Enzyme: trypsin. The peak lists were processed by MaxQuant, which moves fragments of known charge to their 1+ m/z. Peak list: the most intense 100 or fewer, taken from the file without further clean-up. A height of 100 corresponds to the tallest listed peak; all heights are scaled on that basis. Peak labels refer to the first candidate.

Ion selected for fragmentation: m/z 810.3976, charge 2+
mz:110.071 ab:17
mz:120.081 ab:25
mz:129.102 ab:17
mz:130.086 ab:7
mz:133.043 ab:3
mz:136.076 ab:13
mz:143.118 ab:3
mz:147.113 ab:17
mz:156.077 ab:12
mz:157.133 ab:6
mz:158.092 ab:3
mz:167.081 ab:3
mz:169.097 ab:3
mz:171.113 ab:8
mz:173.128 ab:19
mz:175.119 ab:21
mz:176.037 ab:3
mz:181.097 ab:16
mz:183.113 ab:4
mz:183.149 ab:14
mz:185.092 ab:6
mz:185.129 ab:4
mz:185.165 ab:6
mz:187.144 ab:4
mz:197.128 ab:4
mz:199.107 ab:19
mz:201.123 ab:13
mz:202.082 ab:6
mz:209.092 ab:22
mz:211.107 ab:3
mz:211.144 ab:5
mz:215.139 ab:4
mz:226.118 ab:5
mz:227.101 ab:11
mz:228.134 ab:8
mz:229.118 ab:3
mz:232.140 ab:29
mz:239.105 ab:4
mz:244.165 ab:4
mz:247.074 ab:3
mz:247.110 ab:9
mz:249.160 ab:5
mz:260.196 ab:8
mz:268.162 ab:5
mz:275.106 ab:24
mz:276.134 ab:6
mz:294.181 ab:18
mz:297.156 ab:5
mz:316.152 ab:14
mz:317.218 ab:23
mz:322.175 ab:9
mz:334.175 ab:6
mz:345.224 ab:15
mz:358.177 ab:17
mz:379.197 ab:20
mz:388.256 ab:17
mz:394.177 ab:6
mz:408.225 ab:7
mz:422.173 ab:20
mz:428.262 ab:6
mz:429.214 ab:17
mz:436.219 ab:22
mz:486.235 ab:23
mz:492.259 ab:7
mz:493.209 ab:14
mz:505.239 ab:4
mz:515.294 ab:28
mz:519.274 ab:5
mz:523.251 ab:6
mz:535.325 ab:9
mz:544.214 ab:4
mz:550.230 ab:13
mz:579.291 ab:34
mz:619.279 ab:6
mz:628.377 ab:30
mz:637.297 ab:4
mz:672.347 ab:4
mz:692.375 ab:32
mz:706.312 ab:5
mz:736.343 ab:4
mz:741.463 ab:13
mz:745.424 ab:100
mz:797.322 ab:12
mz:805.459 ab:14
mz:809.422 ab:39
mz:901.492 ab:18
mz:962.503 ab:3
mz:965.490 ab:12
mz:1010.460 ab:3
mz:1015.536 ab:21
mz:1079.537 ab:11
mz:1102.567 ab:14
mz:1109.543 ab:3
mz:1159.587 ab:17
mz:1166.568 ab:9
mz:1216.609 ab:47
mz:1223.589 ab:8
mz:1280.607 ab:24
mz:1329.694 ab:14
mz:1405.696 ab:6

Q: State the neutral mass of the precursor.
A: 1618.781 Da, which is the difference m/z − 1.00728 multiplied by 2.

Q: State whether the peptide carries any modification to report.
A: Yes, the peptide bears carbamidomethylation on C8 and oxidation on M12.

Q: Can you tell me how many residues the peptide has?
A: Residues: 15.

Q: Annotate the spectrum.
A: y_1 = 175.119 | y_2 = 232.140 | y_3 = 345.224 | y_4 = 492.259 | y_5 = 579.291 | y_6 = 692.375 | y_7 = 805.459 | y_8 = 965.490 | y_9 = 1079.537 | y_10 = 1166.568 | y_11 = 1223.589 | y_12 = 1280.607 | b_2 = 227.101 | y_1-17 = 158.092 | y_4-64 = 428.262 | y_5-64 = 515.294 | y_6-64 = 628.377 | y_7-64 = 741.463 | y_8-64 = 901.492 | y_9-64 = 1015.536 | y_10-64 = 1102.567 | y_11-64 = 1159.587 | y_12-64 = 1216.609 | y_13-64 = 1329.694 | b_2-18 = 209.092 | b_3-18 = 322.175 | b_4-18 = 379.197 | b_5-18 = 436.219 | b_6-18 = 523.251 | b_7-18 = 637.297 | b_8-18 = 797.322 | a_2 = 199.107 | int GGS = 202.082 | int IGG = 228.134 | imm C(cam) = 133.043

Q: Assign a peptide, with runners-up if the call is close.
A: EPIGGSNC(+57.02)ILSM(+15.99)IGR 99%